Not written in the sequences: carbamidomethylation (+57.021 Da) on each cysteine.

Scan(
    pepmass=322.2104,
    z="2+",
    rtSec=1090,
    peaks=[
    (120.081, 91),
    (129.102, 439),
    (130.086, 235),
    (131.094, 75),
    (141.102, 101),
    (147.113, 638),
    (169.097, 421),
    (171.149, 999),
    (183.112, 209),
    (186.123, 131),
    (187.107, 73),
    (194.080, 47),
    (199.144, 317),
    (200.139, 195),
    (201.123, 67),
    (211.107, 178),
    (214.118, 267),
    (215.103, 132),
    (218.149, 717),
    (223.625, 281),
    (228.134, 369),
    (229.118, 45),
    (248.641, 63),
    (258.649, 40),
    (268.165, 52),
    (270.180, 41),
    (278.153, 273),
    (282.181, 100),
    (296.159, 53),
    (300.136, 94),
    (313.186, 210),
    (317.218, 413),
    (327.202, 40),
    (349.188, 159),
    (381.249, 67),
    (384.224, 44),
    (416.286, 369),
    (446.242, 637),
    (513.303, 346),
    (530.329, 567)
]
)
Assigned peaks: 147.113 is y1 +K; 317.218 is y3 +AV; 416.286 is y4 +V; 530.329 is y6 +GG; 228.134 is b3 +IGG; 327.202 is b4 +V; 129.102 is y1-H2O; 130.086 is y1-NH3; 513.303 is y6-NH3; 200.139 is a3; 214.118 is int GGV; 270.180 is int VAV
Call: IGGVAVK (more likely than not, 80%); or IGGVVAK (less likely, 10%)
Two adjacent residues could be the other way round.

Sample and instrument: The sample derives from Marchantia polymorpha. Recorded for this sample: run type: fraction series; material: thallus with rhizoids; pooled conditions: Tak-1, Tak-2, Mpfer-1, Mpmri-1; extract: strong cation exchange fractionation; fraction: SCX fraction 5. Proteins were proteolysed with trypsin. How were the spectra acquired? On Q Exactive Plus, using HCD.